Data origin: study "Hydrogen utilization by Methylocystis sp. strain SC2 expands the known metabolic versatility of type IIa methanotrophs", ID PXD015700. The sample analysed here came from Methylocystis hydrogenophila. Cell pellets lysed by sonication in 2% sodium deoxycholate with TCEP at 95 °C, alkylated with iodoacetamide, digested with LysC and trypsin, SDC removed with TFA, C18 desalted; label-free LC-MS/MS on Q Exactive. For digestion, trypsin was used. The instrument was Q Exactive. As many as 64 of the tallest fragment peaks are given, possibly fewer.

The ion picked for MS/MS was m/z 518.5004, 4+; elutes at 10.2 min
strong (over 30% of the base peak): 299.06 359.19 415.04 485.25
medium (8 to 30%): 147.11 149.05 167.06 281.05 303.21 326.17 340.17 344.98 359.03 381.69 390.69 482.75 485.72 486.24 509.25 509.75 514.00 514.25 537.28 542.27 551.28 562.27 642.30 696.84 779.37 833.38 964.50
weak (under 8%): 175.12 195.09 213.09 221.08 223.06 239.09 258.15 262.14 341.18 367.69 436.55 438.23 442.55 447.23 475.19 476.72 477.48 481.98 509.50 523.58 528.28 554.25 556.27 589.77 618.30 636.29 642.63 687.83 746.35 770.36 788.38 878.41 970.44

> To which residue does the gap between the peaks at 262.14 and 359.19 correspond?
Spacing 97.05 -> proline (P), residue mass 97.05.

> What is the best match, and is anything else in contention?
RAAADGHTIAHHSYSHPDK (firm)

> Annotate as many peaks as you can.
147.11	y1
262.14	y2
359.19	y3
746.35	y6
833.38	y7
970.44	y8
485.72	y8²⁺
554.25	y9²⁺
589.77	y10²⁺
696.84	y12²⁺
485.25	b5
542.27	b6
340.17	b7²⁺
390.69	b8²⁺
447.23	b9²⁺
964.50	b10
482.75	b10²⁺
551.28	b11²⁺
442.55	b13³⁺
788.38	b15²⁺
642.30	b18³⁺
341.18	y3-H2O
476.72	y8-H2O²⁺
687.83	y12-H2O²⁺
381.69	b8-H2O²⁺
438.23	b9-H2O²⁺
779.37	b15-H2O²⁺
514.00	precursor-H2O⁴⁺
514.25	precursor-NH3⁴⁺
195.09	GH internal
213.09	PD internal
475.19	HSYS internal

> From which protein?
Chitooligosaccharide deacetylase (F7D13_06580, A0ABX6EGB6, Methylocystis rosea), residues 147 to 165 (other genes whose proteins hold it: 1).

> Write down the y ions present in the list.
y1, y2, y3, y6, y7, y8, y9, y10 and y12.

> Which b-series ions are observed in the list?
b5, b6, b7, b8, b9, b10, b11, b13, b15 and b18.

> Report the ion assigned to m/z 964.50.
m/z 964.50 is labelled b10, which refers to the first 10 residues (RAAADGHTIA), charge 1+.